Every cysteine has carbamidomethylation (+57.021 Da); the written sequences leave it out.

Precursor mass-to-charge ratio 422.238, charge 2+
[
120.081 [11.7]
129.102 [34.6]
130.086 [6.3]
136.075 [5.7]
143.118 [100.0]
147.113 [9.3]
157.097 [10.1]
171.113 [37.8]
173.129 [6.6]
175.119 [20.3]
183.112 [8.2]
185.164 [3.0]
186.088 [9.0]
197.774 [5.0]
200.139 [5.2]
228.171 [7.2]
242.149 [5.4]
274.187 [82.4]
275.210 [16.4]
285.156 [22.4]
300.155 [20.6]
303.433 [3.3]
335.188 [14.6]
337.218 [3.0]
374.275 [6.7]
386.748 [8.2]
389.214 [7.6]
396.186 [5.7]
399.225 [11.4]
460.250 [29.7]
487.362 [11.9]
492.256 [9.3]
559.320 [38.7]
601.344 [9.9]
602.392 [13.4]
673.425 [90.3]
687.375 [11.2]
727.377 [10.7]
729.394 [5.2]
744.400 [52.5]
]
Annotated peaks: a2 = 129.10 | internal VA-CO = 143.12 | b2 = 157.10 | internal VA = 171.11 | y1 = 175.12 | internal GQ = 186.09 | y2 = 274.19 | b3 = 285.16 | y6-H2O 2+ = 335.19 | y3 = 389.21 | y4 = 460.25 | y5 = 559.32 | y6 = 687.38 | y7-NH3 = 727.38 | y7 = 744.40
Potential peptides:
* VGQVADVR [0.99]
Modifications: none
Bond coverage: 7 of 7
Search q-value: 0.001
Protein: RNA-binding protein 39 (RBM39, A0A2B4ST54)
Species: Stylophora pistillata

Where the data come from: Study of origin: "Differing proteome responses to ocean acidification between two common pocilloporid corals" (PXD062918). Sampled organism(s): Stylophora pistillata. Sample details: material: whole body tissue; treatment: seawater pCO2 ~940 ppm; time: 62 days; medium: seawater at 28 C; method: Q Exactive HF, label-free. Digestion of the proteins employed trypsin. Fragmentation method: HCD.